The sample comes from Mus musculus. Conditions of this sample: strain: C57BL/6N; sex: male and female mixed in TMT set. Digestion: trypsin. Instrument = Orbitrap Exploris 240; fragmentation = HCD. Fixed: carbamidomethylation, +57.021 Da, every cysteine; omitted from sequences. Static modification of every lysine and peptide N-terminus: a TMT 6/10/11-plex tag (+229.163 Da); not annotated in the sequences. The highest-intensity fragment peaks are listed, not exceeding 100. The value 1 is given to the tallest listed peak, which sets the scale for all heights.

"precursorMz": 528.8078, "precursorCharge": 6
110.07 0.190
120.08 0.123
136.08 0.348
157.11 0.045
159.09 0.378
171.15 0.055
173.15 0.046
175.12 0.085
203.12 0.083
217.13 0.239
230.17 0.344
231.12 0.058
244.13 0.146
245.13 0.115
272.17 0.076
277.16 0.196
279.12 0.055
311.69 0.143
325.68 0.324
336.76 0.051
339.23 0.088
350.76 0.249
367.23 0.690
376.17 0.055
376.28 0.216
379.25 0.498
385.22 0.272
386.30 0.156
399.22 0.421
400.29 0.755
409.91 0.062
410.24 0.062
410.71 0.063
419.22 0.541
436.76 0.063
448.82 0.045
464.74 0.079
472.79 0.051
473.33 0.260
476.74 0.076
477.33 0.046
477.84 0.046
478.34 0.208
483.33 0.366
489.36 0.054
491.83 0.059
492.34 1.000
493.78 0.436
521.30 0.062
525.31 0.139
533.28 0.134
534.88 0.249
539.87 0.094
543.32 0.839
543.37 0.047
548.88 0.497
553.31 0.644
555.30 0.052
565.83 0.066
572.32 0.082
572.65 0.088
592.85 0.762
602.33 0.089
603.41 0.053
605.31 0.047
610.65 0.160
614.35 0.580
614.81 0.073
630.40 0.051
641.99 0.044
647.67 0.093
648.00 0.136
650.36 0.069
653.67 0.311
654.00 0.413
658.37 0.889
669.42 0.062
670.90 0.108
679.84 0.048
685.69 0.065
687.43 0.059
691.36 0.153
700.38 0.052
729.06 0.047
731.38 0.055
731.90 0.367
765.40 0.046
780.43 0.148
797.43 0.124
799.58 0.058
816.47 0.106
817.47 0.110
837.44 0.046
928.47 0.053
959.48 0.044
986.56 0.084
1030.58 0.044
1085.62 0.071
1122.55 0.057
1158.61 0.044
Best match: KLVPSLLEDKEYLDHQSGRPR [very strong]
Molecular formula: C133[13C]12H238N35[15N]3O40; Monoisotopic mass: 3166.8071 Da; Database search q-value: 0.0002; Source protein: Glycine N-acyltransferase-like protein (Gm4952, Q5FW57); Precursor neutral mass: 3166.803 Da
Peaks accounted for: b5(2+) at 492.34, b3(2+) at 400.29, y7(2+) at 419.22, b6(2+) at 548.88, y14(3+)+i at 654.00, b5-H2O(2+) at 483.33, Y immonium at 136.08, intact tag at 230.17, y14(3+) at 653.67, b2(2+) at 350.76, H immonium at 110.07, y13(3+) at 610.65, y15(3+) at 691.36, y9(2+) at 533.28, b6-H2O(2+) at 539.87, internal EDK at 602.33, y1 at 175.12, y5 at 572.32, y8(2+) at 476.74, y2 at 272.17, y10(2+) at 614.81, y7-NH3(2+) at 410.71, b3 at 799.58, internal EDKE at 731.38, y5-NH3 at 555.30, y6 at 700.38, y16(3+) at 729.06, y7 at 837.44, internal DKEY at 765.40, y1-H2O at 157.11, b4(2+) at 448.82
Probable second peptide in the scan: HWPFMVVNDAGRPK (4+), giving y1 at 376.28, y2 at 473.33, b2 at 553.31, b3 at 650.36, b4 at 797.43, b5 at 928.47, y7 at 986.56, y8 at 1085.62